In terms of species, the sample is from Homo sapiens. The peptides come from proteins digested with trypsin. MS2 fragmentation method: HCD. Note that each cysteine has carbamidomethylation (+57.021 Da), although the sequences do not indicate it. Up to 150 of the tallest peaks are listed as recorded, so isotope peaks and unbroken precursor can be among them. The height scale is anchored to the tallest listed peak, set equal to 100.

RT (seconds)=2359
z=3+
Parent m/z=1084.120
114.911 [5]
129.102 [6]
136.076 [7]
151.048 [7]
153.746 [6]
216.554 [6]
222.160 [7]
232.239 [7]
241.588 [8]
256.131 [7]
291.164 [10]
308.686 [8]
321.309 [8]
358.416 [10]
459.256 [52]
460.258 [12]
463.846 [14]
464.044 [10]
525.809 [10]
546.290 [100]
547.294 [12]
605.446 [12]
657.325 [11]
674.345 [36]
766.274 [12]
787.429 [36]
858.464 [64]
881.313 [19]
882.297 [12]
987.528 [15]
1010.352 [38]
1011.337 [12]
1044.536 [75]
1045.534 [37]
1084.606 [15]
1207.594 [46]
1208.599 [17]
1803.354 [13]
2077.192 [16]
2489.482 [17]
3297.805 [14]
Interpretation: QWDHSEDEKETDEDDEAFGEALQSPASGK
Confidence: high, 90%
Close rivals: none close
Modifications: none | Formula: C135H196N36O58 | Monoisotopic mass: 3249.3494 Da | Protein: Outer dynein arm-docking complex subunit 4 (ODAD4, Q96NG3) | Residues: 538-566 | Protein's organism: Homo sapiens | Neutral mass: 3249.338 Da | Order taken from the database: Q1-F18, P25-A26, S27-K29
Assigned peaks:
| m/z | ion |
|---|---|
| 129.10 | y1-H2O |
| 256.13 | internal SPA |
| 291.16 | y3 |
| 459.26 | y5 |
| 460.26 | y5 isotope |
| 546.29 | y6 |
| 547.29 | y6 isotope |
| 657.33 | y7-NH3 |
| 674.35 | y7 |
| 766.27 | b6-NH3 |
| 787.43 | y8 |
| 858.46 | y9 |
| 881.31 | b7-NH3 |
| 987.53 | y10 |
| 1010.35 | b8-NH3 |
| 1044.54 | y11 |
| 1045.53 | y11 isotope |